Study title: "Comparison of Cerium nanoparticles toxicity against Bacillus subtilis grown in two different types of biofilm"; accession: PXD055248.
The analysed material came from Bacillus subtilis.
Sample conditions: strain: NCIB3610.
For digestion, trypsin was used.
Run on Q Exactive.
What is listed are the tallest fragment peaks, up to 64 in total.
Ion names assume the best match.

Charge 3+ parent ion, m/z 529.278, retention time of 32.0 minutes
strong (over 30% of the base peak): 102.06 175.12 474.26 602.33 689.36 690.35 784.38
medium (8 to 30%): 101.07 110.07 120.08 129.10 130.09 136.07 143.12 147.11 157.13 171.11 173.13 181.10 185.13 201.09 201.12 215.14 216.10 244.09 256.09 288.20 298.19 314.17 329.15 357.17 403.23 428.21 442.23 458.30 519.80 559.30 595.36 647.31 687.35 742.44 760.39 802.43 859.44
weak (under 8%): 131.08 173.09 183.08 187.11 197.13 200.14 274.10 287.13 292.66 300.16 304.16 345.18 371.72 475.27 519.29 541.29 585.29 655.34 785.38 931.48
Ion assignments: {"y1 +R": 175.12, "y2 +E": 304.16, "y3 +V": 403.23, "y4 +A": 474.26, "y5 +Q": 602.33, "y6 +S": 689.36, "y6^2": 345.18, "y7 +L": 802.43, "y8 +Q[Deamidated]": 931.48, "b2 +IA": 185.13, "b3 +E": 314.17, "b4 +Q": 442.23, "b5 +V": 541.29, "b6 +N": 655.34, "b7 +Q[Deamidated]": 784.38, "y2-17": 287.13, "y5-17": 585.29, "y5-18^2": 292.66, "a2": 157.13, "int(AVE)": 300.16, "int(AEQ)": 329.15, "int(EQV)": 357.17, "int(AEQV)": 428.21, "immonium Q": 101.07, "immonium E": 102.06}
Proposed peptide: IAEQVNQ[Deamidated]LSQAVER
ID confidence: very strong, 98%
Mods: deamidation on Q7 | Formula: C66H112N20O25 | Theoretical neutral mass: 1584.8107 Da | Explained intensity: 48% | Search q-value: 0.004 | Protein's organism: Bacillus subtilis | Order not fixed by the main ion series: I1-A2